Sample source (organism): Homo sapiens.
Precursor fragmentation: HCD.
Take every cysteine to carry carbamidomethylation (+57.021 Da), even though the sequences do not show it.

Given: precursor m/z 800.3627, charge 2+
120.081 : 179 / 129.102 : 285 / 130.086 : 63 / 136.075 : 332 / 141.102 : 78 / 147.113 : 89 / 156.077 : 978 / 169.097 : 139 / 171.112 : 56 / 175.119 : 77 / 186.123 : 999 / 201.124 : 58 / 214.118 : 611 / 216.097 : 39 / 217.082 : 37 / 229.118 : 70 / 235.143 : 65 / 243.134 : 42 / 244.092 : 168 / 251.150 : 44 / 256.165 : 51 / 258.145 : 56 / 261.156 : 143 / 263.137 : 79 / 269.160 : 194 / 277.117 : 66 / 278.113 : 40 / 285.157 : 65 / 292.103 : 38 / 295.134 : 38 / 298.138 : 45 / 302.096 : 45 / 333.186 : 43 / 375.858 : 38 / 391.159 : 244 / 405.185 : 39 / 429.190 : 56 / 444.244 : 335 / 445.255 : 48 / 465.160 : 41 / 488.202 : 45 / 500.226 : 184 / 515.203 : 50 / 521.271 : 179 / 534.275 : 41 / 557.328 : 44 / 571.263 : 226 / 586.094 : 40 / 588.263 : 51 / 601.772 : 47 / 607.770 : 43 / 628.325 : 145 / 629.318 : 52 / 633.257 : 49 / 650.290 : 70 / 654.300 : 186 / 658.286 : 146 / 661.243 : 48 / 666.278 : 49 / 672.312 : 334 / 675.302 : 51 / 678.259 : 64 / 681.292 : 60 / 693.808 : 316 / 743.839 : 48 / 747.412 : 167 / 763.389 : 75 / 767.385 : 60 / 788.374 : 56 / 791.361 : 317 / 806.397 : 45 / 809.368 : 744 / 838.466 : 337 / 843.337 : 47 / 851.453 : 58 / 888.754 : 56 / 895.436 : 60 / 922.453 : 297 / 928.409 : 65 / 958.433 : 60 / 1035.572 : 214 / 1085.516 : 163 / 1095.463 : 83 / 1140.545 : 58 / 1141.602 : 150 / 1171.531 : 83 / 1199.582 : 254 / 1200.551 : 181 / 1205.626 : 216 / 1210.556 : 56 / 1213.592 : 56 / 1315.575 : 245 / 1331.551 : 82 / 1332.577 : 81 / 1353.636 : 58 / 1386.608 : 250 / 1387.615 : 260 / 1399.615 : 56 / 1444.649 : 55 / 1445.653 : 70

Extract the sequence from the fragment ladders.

Neutral mass 1598.711 Da (precursor m/z 800.3627, 2+).

y ions: C-terminus first, starting mass water plus a proton (19.018):
y1 156.077: +137.059 = H
y2 269.160: +113.083 = L/I
y3 429.190: +160.030 = C(+57.02)
y4 500.226: +71.036 = A
y5 571.263: +71.037 = A
y6 672.312: +101.049 = T
y7 809.368: +137.056 = H
y8 922.453: +113.085 = L/I
y9 1085.516: +163.063 = Y
y10 1200.551: +115.035 = D
y11 1315.575: +115.024 = D
y12 1386.608: +71.033 = A
Taking the last y ion from MH+ leaves 213.11 = a gap consistent with G + R, or N + V

The b series goes from the N-terminus, and its starting value is a proton (1.007):
b2 214.118: +213.111 = a gap consistent with G + R, or N + V
b3 285.157: +71.039 = A
b5 515.203: +230.046 = a gap consistent with D + D
b7 791.361: +276.158 = a gap consistent with L/I + Y
b8 928.409: +137.048 = H
b ion 1171.531: +243.122 = a gap consistent with D + K, or R + S
b ion 1331.551: +160.020 = C(+57.02)
b ion 1444.649: +113.098 = L/I
From the last b ion to the whole peptide (MH+, less water): 137.06 = H

So far the sequence reads [213.111 Da]ADDYLHTAACLH, with masses in place of the unread parts. L = Leu or Ile.

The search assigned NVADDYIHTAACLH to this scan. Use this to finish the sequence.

213.111: NV, 213.111 by calculation
The peptide's calculated mass is 1598.715 Da.

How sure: 99%
Annotation: 136.075 imm(Y) | 156.077 y1 | 171.112 VA internal | 186.123 a2 | 214.118 b2 | 251.150 y2-H2O | 269.160 y2 | 285.157 b3 | 302.096 ADD internal | 405.185 y7++ | 429.190 y3 | 465.160 ADDY internal | 500.226 y4 | 515.203 b5 | 571.263 y5 | 654.300 y6-H2O | 658.286 y11++ | 661.243 b6-NH3 | 666.278 b12++ | 672.312 y6 | 693.808 y12++ | 791.361 b7 | 809.368 y7 | 922.453 y8 | 928.409 b8 | 1085.516 y9 | 1171.531 b11 | 1200.551 y10 | 1315.575 y11 | 1331.551 b12 | 1386.608 y12 | 1387.615 y12 isotope | 1444.649 b13 | 1445.653 b13 isotope